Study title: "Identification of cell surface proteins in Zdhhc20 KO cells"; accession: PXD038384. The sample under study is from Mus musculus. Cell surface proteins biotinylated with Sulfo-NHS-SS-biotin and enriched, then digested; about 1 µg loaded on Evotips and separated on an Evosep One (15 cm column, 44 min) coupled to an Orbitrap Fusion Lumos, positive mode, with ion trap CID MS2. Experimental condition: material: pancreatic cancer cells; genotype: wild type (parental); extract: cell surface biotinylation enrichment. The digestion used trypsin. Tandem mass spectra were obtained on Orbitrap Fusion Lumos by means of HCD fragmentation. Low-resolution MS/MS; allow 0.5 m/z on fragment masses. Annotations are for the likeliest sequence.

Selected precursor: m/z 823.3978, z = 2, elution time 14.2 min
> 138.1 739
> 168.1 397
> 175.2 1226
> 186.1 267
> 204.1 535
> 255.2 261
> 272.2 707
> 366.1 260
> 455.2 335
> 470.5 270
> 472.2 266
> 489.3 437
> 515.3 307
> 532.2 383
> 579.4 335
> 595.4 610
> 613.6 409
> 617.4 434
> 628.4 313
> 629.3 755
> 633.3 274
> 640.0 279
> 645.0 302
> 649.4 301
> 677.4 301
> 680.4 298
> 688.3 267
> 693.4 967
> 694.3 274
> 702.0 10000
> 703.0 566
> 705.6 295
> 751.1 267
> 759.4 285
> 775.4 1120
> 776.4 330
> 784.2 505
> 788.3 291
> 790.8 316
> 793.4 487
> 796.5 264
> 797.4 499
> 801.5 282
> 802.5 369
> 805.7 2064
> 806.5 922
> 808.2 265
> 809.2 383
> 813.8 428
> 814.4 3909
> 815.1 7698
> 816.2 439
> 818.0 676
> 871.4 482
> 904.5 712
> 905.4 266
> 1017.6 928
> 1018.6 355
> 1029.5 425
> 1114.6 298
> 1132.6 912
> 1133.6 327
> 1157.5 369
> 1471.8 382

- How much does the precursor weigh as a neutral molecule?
  1644.781 Da. Working: subtract the proton mass 1.00728 from the m/z, then multiply by 2.

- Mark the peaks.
  y1+ +R (175.2), y4+ +SLN (489.3), y5+ +Q (617.4), y6+ +A (688.3), y7+ +S (775.4), y8+ +E (904.5), y9+ +L (1017.6), y10+ +D (1132.6), y11++ +R (645.0), y12++ +N (702.0), y13++ +D (759.4), b5+ (629.3), b7+ +LE (871.4), b9+ +SA (1029.5), b10+ +Q (1157.5), b13+ +SLN (1471.8), y2-NH3+ (272.2), y4-NH3+ (472.2), y10-H2O+ (1114.6), prec-H2O++ (814.4), y7+ isotope (776.4), y8+ isotope (905.4), y9+ isotope (1018.6), y10+ isotope (1133.6)

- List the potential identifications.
  QDNRDLESAQSLNR
Confidence in the match: very high, 99%
Could also be: nothing close

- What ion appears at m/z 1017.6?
  m/z 1017.6 is due to y9+, that is, the last 9 residues (LESAQSLNR), charge 1+.

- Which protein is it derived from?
  Protein jagged-1 (Jag1, Q9QXX0), residues 1200 to 1213.